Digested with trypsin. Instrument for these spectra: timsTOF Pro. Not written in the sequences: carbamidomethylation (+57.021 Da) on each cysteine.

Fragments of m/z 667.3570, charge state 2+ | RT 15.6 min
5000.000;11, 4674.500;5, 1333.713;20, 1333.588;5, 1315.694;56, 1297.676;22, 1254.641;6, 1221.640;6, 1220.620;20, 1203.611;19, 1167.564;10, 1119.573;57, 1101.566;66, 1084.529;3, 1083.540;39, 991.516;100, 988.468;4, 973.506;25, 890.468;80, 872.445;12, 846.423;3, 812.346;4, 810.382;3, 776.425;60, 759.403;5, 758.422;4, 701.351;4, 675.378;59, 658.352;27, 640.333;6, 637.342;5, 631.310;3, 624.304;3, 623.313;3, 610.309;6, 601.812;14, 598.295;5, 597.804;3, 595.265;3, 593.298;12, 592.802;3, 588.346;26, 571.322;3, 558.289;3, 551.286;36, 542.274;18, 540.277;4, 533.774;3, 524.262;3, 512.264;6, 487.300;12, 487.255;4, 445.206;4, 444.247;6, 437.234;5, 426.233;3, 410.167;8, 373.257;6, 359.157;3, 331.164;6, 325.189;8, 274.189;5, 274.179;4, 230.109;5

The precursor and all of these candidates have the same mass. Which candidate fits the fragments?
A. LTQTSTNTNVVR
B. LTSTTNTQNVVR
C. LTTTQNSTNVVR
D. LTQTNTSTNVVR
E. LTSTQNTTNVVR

The answer is D, LTQTNTSTNVVR. Matched b and y ions by option: 9 for A, 5 for B, 7 for C, 12 for D and 6 for E.

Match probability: 0.99
Ion assignments: y9 (991.516); y8 (890.468); y10-H2O (1101.566); y7 (776.425); y6 (675.378); y10 (1119.573); y10-H2O++ (551.286); prec-H2O++ (658.352); y5 (588.346); y9-H2O (973.506); y11 (1220.620); prec (1333.713); y11-H2O++ (601.812); y4 (487.300); b3-H2O (325.189); int TQT (331.164); y3 (373.257); b4 (444.247); y2 (274.189); y7-NH3 (759.403); y7-H2O (758.422); b5-H2O (540.277); y9-H2O++ (487.255); int TQTN (445.206); b5 (558.289); b4-H2O (426.233); y5-NH3 (571.322)